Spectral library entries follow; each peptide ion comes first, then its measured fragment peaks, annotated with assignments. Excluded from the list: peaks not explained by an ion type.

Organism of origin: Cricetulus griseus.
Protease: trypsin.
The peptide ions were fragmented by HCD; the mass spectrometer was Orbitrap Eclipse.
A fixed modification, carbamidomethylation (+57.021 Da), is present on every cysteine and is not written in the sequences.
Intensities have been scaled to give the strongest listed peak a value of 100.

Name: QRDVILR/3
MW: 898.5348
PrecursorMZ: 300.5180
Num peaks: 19
112.086 6 imm(R-NH3)
158.092 8 y1-NH3
175.118 55 y1
200.599 7 b3²⁺
268.140 7 b2-NH3
271.177 12 y2-NH3
288.202 100 y2
294.514 11 p-H2O³⁺
294.844 5 p-NH3³⁺
383.166 31 b3-NH3
386.246 4 y6²⁺
400.194 31 b3
401.287 37 y3
471.267 14 a4
482.233 19 b4-NH3
499.260 35 b4
598.349 4 y5-NH3
615.384 5 y5
708.396 5 b6-NH3
P(correct): 0.99

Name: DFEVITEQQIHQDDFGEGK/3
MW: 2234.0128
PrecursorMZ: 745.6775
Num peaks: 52
186.123 4 y2-H2O
197.129 4 int IT-H2O
201.123 9 int EV-CO
203.103 2 int TE-CO
204.134 19 y2
215.139 7 int IT
229.118 8 int EV
231.097 4 int TE
235.107 100 a2
240.098 4 int EQ-H2O
257.125 4 int QQ
258.106 3 int EQ
263.102 50 b2
277.119 7 int FE
315.167 3 y3-H2O
333.179 3 y3
359.155 4 int TEQ
364.149 3 a3
368.156 2 int EQQ-H2O
374.135 4 b3-H2O
386.167 3 int EQQ
390.199 8 y4
392.145 64 b3
463.217 3 a4
487.213 5 int TEQQ
491.210 18 b4
516.720 4 y9²⁺
537.267 15 y5
652.293 5 y6
692.314 4 y12-H2O²⁺
692.810 13 y12-NH3²⁺
701.329 7 y12²⁺
756.841 6 y13-H2O²⁺
765.844 12 y13²⁺
767.325 8 y7
807.370 4 y14-H2O²⁺
807.858 6 y14-NH3²⁺
816.366 47 y14²⁺
863.914 6 y15-H2O²⁺
864.404 8 y15-NH3²⁺
872.909 37 y15²⁺
895.369 10 y8
922.442 18 y16²⁺
986.971 11 y17²⁺
1014.424 3 y9-H2O
1032.439 31 y9
1145.519 12 y10
1256.562 4 y11-NH3
1273.585 5 y11
1384.619 3 y12-NH3
1401.638 5 y12
1631.722 3 y14
P(correct): 0.99

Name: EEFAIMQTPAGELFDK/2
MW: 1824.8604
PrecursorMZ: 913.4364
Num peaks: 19
231.098 17 a2
259.091 62 b2
388.151 63 b3-H2O
406.161 42 b3
459.188 45 b4-H2O
477.197 59 b4
522.291 18 y4
710.870 18 y13²⁺
840.398 21 y15-NH3²⁺
876.446 100 y8
977.491 52 y9
978.495 52 y9 13C
1088.541 39 y10-NH3
1089.536 40 y10-NH3 13C
1105.541 22 y10
1106.542 22 y10 13C
1157.509 48 b11-H2O
1219.582 22 y11-NH3
1236.598 80 y11
P(correct): 0.98

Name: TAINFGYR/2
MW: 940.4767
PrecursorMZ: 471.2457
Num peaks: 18
120.081 25 imm(F)
136.076 28 imm(Y)
145.097 92 a2
155.082 6 b2-H2O
158.091 7 y1-NH3
173.092 68 b2
175.118 24 y1
200.140 7 int IN-CO
228.133 13 int IN
286.174 6 b3
338.181 8 y2
395.202 21 y3
525.243 6 y4-NH3
542.272 33 y4
639.291 16 y5-NH3
656.314 100 y5
769.397 87 y6
840.426 11 y7
P(correct): 0.99